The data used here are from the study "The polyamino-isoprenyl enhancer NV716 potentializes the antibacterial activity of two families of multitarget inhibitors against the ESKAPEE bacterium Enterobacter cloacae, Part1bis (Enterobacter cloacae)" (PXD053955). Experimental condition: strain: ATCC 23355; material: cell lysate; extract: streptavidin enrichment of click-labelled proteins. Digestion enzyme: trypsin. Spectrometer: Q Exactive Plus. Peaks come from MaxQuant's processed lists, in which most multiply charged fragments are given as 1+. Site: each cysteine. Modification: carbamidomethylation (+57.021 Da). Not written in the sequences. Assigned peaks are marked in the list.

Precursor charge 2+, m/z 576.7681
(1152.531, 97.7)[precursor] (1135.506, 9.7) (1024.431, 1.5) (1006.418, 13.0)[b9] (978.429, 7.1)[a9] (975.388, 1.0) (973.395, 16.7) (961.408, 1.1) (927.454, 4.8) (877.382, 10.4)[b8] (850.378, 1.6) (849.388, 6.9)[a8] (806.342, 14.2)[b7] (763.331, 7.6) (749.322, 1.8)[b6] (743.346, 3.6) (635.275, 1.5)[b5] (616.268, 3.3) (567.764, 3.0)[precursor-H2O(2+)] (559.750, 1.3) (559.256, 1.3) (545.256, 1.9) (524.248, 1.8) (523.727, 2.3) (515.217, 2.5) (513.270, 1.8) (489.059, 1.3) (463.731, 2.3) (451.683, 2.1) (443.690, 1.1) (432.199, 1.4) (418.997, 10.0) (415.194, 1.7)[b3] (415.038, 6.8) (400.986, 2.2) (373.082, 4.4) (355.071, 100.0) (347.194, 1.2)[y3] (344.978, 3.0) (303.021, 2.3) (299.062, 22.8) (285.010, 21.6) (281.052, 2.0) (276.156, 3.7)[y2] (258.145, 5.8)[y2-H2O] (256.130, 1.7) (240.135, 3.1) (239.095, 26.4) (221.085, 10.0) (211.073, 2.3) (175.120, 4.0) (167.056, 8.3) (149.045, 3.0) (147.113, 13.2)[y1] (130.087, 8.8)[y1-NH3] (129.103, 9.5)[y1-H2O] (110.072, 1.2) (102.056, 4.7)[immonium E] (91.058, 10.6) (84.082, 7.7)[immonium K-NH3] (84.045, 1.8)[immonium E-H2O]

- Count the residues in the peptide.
  The peptide is 10 residues long.

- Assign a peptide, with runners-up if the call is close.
  REEYGNGAEK
Assignment confidence: near certain, 99%
Alternatives: nothing close

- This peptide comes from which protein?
  Serine transporter (sdaC, A0A157CFN9), residues 236 to 245 (not unique: other genes encoding it, 6).

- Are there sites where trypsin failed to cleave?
  The missed-cleavage count is 1, with no cut after R1.

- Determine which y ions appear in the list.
  y1, y2 and y3.